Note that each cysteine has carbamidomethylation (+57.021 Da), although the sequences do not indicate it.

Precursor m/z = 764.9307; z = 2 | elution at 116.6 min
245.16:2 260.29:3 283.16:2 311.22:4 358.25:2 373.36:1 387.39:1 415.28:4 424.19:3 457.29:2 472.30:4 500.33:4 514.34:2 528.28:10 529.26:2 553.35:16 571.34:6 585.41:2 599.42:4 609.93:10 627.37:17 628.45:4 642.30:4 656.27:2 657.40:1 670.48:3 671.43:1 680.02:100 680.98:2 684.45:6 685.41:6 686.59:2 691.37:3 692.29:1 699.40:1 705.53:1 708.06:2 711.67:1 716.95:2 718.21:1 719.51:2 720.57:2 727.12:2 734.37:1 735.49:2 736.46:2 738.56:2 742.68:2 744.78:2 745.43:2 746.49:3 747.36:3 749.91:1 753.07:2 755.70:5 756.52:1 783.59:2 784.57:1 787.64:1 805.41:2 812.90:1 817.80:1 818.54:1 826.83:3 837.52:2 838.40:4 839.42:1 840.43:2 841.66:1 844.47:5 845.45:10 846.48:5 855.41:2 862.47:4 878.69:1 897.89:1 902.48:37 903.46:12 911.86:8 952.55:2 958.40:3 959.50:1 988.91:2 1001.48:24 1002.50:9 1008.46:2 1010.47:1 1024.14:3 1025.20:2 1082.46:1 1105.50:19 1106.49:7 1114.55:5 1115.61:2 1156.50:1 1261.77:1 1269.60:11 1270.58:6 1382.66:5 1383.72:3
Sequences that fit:
  GLPFIVGCNPTILK 99%
Chemical formula: C71H117N17O18S | Monoisotopic mass: 1527.8483 Da | Mass error: -1.0 ppm | Matched intensity: 65% | Bonds covered: 9 of 13 | Measured neutral mass: 1527.847 Da | Order not shown by the fragments: G1-L2, P3-F4, P10-I12
Peak assignments: y2 (260.29) | y5 (571.34) | y6 (685.41) | y7 (845.45) | y8 (902.48) | y9 (1001.48) | y10 (1114.55) | y12++ (680.02) | b4 (415.28) | b5 (528.28) | b6 (627.37) | b7 (684.45) | b8 (844.47) | b9 (958.40) | b12 (1269.60) | b13 (1382.66) | y5-H2O (553.35) | a5 (500.33) | a6 (599.42) | b5 M+1 (529.26) | b6 M+1 (628.45) | y6 M+1 (686.59) | y7 M+1 (846.48) | y8 M+1 (903.46) | b9 M+1 (959.50) | y9 M+1 (1002.50) | y10 M+1 (1115.61) | b12 M+1 (1270.58) | b13 M+1 (1383.72)

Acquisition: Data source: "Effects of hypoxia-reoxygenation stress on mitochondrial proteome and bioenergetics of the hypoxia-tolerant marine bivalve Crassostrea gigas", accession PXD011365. Organism of origin: Magallana gigas. Experimental condition: material: gill mitochondria; extract: phosphoprotein-enriched mitochondrial proteins. Enzyme used for proteolysis: trypsin. Frag. method: CID. Expect fragment mass errors of up to 0.5 m/z.